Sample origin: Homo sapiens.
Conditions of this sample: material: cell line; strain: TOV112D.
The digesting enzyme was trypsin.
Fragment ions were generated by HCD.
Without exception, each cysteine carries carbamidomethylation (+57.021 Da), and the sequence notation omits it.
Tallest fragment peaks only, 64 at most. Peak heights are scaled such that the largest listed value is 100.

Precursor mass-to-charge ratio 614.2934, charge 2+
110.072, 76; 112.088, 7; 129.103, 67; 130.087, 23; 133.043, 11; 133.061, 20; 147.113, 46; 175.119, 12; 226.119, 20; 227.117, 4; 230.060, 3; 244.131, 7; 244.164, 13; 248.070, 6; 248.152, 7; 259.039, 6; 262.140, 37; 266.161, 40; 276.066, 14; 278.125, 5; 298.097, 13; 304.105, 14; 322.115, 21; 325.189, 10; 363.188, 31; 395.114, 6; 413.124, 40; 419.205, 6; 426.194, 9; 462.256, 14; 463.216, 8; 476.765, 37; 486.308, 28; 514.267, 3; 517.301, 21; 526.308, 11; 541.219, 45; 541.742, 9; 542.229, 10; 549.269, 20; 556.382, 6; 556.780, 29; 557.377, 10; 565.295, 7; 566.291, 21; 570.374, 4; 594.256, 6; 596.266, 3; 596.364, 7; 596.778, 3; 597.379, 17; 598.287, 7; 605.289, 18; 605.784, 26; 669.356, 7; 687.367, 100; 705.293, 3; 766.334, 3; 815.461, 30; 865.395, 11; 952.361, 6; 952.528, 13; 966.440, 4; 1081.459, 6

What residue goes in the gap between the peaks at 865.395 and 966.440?
A difference of 101.045 is observed; it matches threonine (T), residue mass 101.048.

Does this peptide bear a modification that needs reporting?
The answer is no.

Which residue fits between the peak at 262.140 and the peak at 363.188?
The gap equals 101.048 and corresponds to threonine (T), which has a residue mass of 101.048.

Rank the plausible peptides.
{"DCHKPQVTDK": "secure"}

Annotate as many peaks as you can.
147.113 y1; 262.140 y2; 363.188 y3; 462.256 y4; 687.367 y6; 815.461 y7; 952.528 y8; 476.765 y8++; 556.780 y9++; 276.066 b2; 413.124 b3; 541.219 b4; 766.334 b6; 865.395 b7; 966.440 b8; 129.103 y1-H2O; 130.087 y1-NH3; 244.131 y2-H2O; 669.356 y6-H2O; 395.114 b3-H2O; 248.070 a2; 605.289 prec-H2O++; 605.784 prec-NH3++; 226.119 int. PQ; 266.161 int. HK; 298.097 int. CH; 325.189 int. PQV; 426.194 int. CHK; 110.072 Imm-H; 133.043 Imm-C(cam)

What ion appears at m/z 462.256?
The signal at m/z 462.256 is annotated y4: the last 4 residues (VTDK), charge 1+.

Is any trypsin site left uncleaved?
There are none.

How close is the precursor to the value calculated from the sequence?
From the calculated m/z, 614.2930, an error of +0.7 ppm follows.